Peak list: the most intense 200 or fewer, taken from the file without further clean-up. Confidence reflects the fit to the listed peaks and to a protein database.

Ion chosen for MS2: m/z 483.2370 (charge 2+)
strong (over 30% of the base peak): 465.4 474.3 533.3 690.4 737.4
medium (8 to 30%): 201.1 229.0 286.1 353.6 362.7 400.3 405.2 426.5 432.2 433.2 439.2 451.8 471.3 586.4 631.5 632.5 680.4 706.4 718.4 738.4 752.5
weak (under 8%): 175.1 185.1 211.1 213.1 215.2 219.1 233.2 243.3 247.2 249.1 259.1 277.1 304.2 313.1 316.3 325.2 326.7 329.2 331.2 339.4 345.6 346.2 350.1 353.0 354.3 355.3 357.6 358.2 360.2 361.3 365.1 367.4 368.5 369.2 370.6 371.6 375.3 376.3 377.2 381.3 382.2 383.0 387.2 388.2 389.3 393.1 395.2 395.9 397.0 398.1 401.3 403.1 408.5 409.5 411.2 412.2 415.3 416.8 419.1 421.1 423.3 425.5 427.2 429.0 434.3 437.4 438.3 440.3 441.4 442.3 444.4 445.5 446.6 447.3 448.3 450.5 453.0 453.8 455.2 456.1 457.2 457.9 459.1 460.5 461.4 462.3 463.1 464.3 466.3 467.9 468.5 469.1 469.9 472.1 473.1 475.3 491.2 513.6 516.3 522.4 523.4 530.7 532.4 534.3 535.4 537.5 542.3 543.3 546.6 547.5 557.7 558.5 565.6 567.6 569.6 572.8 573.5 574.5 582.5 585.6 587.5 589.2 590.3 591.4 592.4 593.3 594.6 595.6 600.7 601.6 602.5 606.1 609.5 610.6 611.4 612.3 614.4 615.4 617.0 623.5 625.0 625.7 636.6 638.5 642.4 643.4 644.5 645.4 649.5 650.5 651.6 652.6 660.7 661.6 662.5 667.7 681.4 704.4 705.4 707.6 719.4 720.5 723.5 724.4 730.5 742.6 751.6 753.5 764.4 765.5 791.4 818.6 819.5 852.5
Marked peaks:
y2 +ER: 304.2
y3 +Q: 432.2
y4 +T: 533.3
y5 +F: 680.4
y6 +G: 737.4
b2 +DL: 229.0
b3 +G: 286.1
b4 +F: 433.2
a2: 201.1
a4: 405.2
precursor-H2O^2+: 474.3
b4 isotope: 434.3
y5 isotope: 681.4
y6 isotope: 738.4
Assignment: DLGFTQER
P(correct): 0.99
PTMs: none; Calculated mass: 964.4614 Da; Error: -2.0 ppm; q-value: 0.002; Residues the ladder does not order: D1-L2, E7-R8

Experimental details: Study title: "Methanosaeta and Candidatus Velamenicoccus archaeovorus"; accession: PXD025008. Experimental condition: run type: fraction series; organism: Methanosaeta and Candidatus Velamenicoccus archaeovorus (enrichment culture); material: cells; medium: methanogenic medium with limonene as carbon source; extract: 10 000 S pellet (10kS cells); fraction: gel slice 01. Cleaved with trypsin. The instrument was LTQ Orbitrap Velos, and the fragmentation method was CID. Fragments were measured at unit resolution, so match them within 0.5 m/z.